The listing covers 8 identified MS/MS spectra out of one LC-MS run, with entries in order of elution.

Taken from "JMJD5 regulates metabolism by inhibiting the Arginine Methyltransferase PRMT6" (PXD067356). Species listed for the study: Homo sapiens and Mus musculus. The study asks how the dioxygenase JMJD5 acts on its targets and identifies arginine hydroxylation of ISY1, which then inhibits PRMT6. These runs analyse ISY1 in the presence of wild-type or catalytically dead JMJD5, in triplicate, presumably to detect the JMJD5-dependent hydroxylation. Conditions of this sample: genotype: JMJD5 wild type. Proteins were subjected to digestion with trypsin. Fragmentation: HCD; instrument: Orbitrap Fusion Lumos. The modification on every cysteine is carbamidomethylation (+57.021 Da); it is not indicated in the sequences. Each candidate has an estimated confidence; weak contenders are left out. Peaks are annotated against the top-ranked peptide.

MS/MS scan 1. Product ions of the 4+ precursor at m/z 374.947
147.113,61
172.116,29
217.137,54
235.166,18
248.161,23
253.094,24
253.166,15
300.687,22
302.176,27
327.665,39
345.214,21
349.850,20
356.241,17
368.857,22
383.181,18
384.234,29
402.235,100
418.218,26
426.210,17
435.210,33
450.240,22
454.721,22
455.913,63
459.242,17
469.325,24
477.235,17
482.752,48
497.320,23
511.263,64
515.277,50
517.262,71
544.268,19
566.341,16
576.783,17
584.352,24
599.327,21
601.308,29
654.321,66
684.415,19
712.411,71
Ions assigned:
147.113 → y1
248.161 → y2
345.214 → y3
402.235 → y4
517.262 → y5
654.321 → y6
327.665 → y6++
435.210 → y8++
418.218 → y11+++
455.913 → y12+++
515.277 → b4
576.783 → b10++
383.181 → y7-NH3++
426.210 → y8-H2O++
217.137 → a2
253.094 → internal-HD
384.234 → internal-IRN
497.320 → internal-IRNI
Best candidate: MIRNISQHDGPTK (99%)
PTMs: none
Precursor neutral mass: 1495.759 Da
Stretches of unproven order: R3-N4, S6-Q7

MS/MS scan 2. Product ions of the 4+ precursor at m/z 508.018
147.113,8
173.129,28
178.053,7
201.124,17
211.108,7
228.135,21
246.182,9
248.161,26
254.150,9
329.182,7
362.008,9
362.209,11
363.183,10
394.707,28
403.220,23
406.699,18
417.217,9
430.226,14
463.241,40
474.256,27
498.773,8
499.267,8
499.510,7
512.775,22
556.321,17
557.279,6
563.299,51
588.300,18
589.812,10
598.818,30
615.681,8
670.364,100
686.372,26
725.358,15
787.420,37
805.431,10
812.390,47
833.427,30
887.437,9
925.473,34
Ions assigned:
147.113 → y1
248.161 → y2
474.256 → y4
588.300 → y5
725.358 → y6
363.183 → y6++
812.390 → y7
406.699 → y7++
925.473 → y8
463.241 → y8++
512.775 → y9++
563.299 → y10++
598.818 → y11++
556.321 → b6
670.364 → b7
833.427 → b8
417.217 → b8++
589.812 → y11-H2O++
887.437 → b9-NH3
805.431 → a8
173.129 → internal-TV-CO
201.124 → internal-TV
Best candidate: LARASGNYATVISHNPETK (99%)
PTMs: none
Precursor neutral mass: 2028.043 Da
Stretches of unproven order: L1-G6, P16-E17

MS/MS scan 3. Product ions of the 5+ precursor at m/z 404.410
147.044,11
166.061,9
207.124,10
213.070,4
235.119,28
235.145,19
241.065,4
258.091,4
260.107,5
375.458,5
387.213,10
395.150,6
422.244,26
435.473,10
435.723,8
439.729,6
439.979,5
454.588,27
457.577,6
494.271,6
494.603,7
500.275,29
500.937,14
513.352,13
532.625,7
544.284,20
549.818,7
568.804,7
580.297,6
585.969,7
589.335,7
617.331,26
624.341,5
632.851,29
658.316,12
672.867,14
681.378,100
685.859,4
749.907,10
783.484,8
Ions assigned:
589.335 → y9++
632.851 → y10++
681.378 → y11++
454.588 → y11+++
749.907 → y12++
500.275 → y12+++
532.625 → y13+++
585.969 → y14+++
624.341 → y10-NH3++
672.867 → y11-NH3++
235.145 → a2
207.124 → internal-PH-CO
235.119 → internal-PH
258.091 → internal-CP
260.107 → internal-VC
395.150 → internal-CPH
Best candidate: YVCPHPSCGRLFRLQK (90%)
PTMs: only the fixed ones
Precursor neutral mass: 2017.014 Da
Stretches of unproven order: Y1-V2, C8-K16

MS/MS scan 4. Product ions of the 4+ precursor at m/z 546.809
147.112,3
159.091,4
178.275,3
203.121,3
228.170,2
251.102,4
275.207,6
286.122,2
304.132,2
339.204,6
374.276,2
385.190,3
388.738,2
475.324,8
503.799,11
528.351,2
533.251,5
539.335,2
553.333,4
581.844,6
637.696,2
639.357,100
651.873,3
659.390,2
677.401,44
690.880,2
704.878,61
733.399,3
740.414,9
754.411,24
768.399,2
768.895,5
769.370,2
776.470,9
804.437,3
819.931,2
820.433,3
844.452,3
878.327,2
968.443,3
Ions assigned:
147.112 → y1
275.207 → y2
374.276 → y3
475.324 → y4
677.401 → y6
339.204 → y6++
776.470 → y7
388.738 → y7++
503.799 → b10++
553.333 → b11++
581.844 → b12++
639.357 → b13++
704.878 → b14++
754.411 → b15++
819.931 → b16++
528.351 → y5-H2O
659.390 → y6-H2O
228.170 → internal-VK
286.122 → internal-MAT-H2O
304.132 → internal-MAT
820.433 → b16++ iso1
Best candidate: GRLNRLPAAGVGDMVMATVKK (99%)
PTMs: none
Precursor neutral mass: 2183.207 Da
Stretches of unproven order: G1-G10

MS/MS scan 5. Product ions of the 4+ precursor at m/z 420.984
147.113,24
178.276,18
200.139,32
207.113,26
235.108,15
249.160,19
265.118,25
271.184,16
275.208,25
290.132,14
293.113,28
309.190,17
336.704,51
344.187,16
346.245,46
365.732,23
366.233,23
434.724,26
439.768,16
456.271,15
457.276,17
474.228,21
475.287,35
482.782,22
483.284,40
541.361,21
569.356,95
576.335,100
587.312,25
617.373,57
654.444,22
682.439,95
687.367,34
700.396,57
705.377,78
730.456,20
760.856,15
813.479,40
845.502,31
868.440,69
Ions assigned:
147.113 → y1
275.208 → y2
346.245 → y3
475.287 → y4
576.335 → y5
705.377 → y6
868.440 → y7
434.724 → y7++
474.228 → b3
587.312 → b4
700.396 → b5
813.479 → b6
457.276 → y4-H2O
687.367 → y6-H2O
344.187 → y6-H2O++
290.132 → a2
200.139 → internal-AK
265.118 → internal-YE-CO
293.113 → internal-YE
456.271 → internal-WRL
569.356 → internal-WRLL
Best candidate: MWRLLIYETEAKK (99%)
PTMs: none
Precursor neutral mass: 1679.907 Da
Stretches of unproven order: M1-R3

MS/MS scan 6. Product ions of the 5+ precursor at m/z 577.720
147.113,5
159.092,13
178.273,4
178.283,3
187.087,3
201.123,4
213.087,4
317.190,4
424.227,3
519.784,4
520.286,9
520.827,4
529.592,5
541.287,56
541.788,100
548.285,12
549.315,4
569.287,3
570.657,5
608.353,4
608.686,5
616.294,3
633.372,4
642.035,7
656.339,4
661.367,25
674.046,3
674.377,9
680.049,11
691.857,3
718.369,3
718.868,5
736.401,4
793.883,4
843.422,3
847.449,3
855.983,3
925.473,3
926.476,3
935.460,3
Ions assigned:
147.113 → y1
549.315 → y10++
570.657 → y16+++
608.353 → y17+++
642.035 → y18+++
680.049 → y19+++
548.285 → b4
661.367 → b5
847.449 → b6
424.227 → b6++
520.286 → a4
633.372 → a5
159.092 → immonium W
608.686 → y17+++ iso1
Best candidate: LRDYIWNTLNSGRVVPGYGHAVLRK (90%)
PTMs: none
Precursor neutral mass: 2883.564 Da
Stretches of unproven order: L1-Y4, N10-V15, P16-R24

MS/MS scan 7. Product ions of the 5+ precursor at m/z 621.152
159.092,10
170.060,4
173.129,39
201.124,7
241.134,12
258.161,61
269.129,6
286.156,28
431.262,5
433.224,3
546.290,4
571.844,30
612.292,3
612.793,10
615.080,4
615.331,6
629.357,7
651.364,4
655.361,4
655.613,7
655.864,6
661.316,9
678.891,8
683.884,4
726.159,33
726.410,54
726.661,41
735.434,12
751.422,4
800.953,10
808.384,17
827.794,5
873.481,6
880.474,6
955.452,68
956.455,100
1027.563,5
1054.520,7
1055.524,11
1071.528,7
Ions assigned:
571.844 → y9++
629.357 → y10++
678.891 → y11++
735.434 → y12++
800.953 → y13++
1027.563 → y17++
827.794 → y21+++
201.124 → b2
751.422 → b14++
873.481 → b16++
173.129 → a2
Best candidate: SLGLIHADLKPENIMLVDPVRQPYRVK (90%)
PTMs: none
Precursor neutral mass: 3100.724 Da
Stretches of unproven order: S1-L2, G3-H6, A7-K10, P11-I14, P19-K27
Probable second peptide in the scan: WVFFDDANVK, charge 2, m/z 620.80; its peaks: b2 286.156, y4 431.262, b3 433.224, y5 546.290, y6 661.316, y7 808.384, y8 955.452, y9 1054.520

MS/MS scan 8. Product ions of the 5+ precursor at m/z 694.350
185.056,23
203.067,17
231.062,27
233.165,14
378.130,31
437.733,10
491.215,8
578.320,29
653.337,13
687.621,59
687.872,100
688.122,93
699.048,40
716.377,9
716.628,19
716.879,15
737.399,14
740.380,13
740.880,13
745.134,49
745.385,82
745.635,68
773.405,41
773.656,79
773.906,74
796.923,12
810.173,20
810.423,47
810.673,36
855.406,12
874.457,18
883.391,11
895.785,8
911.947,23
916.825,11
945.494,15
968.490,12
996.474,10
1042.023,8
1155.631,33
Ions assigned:
737.399 → y6
874.457 → y7
437.733 → y7++
945.494 → y8
1155.631 → y10
578.320 → y10++
699.048 → y18+++
231.062 → b2
378.130 → b3
491.215 → b4
203.067 → a2
Best candidate: DDFLDDPGLRNDTRNMPVQLPLAHSGWLFK (90%)
PTMs: none
Precursor neutral mass: 3466.714 Da
Stretches of unproven order: D5-D12, T13-L20, P21-L22, S25-K30